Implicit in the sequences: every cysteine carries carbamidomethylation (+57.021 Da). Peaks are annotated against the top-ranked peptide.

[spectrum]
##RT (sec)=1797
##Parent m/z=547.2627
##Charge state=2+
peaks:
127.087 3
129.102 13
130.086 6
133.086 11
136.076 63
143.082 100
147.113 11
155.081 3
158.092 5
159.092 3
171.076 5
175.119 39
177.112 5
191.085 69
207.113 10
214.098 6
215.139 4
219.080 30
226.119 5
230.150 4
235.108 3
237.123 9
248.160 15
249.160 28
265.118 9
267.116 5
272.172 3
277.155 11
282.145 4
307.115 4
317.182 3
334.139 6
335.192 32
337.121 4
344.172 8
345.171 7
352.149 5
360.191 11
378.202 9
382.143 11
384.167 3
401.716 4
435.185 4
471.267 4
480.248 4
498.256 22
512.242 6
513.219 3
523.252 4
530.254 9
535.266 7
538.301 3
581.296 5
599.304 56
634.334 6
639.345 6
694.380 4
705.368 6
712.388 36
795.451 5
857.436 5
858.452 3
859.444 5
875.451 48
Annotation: 129.102 (y1-H2O); 130.086 (y1-NH3); 136.076 (imm Y); 147.113 (y1); 191.085 (a2); 215.139 (IT internal); 219.080 (b2); 230.150 (y2-H2O); 237.123 (TY-CO internal); 248.160 (y2); 249.160 (YI-CO internal); 265.118 (TY internal); 277.155 (YI internal); 317.182 (y3-H2O); 334.139 (TYS-H2O internal); 335.192 (y3); 352.149 (TYS internal); 360.191 (YIT-H2O internal); 378.202 (YIT internal); 382.143 (b3); 480.248 (y4-H2O); 498.256 (y4); 581.296 (y5-H2O); 599.304 (y5); 694.380 (y6-H2O); 712.388 (y6); 857.436 (y7-H2O); 875.451 (y7)
Likeliest peptide: SMYITYSTK, 0.99
PTMs: none | Molecular formula: C49H76N10O16S | Monoisotopic mass: 1092.5161 Da | Bonds covered: 7 of 8 | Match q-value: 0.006 | Neutral mass: 1092.511 Da | Residues whose order the peaks leave open: S1-M2

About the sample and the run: Organism: Homo sapiens. The sample: material: lens fiber cells; extract: urea-insoluble fraction. Enzyme used for proteolysis: trypsin. Data were collected with HCD fragmentation on Q Exactive.